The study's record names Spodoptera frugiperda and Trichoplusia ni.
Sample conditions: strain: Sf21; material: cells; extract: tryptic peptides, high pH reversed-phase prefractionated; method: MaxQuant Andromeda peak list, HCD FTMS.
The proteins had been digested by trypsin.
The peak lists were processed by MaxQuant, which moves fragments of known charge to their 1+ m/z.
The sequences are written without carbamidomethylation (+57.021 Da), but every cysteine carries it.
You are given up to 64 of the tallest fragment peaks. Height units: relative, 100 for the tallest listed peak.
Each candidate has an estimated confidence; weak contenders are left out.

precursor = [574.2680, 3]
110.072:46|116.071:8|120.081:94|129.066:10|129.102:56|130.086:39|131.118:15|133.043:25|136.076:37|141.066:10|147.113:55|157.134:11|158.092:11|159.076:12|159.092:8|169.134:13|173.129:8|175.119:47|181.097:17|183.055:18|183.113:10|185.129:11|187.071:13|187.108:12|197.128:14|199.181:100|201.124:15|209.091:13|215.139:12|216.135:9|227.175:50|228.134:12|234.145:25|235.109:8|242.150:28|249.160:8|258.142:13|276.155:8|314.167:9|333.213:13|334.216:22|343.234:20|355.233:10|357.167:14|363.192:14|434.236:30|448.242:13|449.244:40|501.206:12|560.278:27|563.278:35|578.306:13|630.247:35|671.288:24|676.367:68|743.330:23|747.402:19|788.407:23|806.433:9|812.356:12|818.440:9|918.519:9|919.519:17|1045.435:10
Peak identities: 133.043: imm. C(cam), 158.092: y1-NH3, 175.119: y1, 363.192: y3, 434.236: y4, 501.206: b4, 563.278: y5, 630.247: b5, 671.288: b12-NH3++, 676.367: y6, 743.330: b6, 747.402: y7, 818.440: y8, 1045.435: b9
Likeliest peptide: DRNDELCAALEASTR
Conf.: 99%
PTMs: only the fixed ones | Monoisotopic mass: 1719.7846 Da | Residues whose order the peaks leave open: D1-D4, S13-T14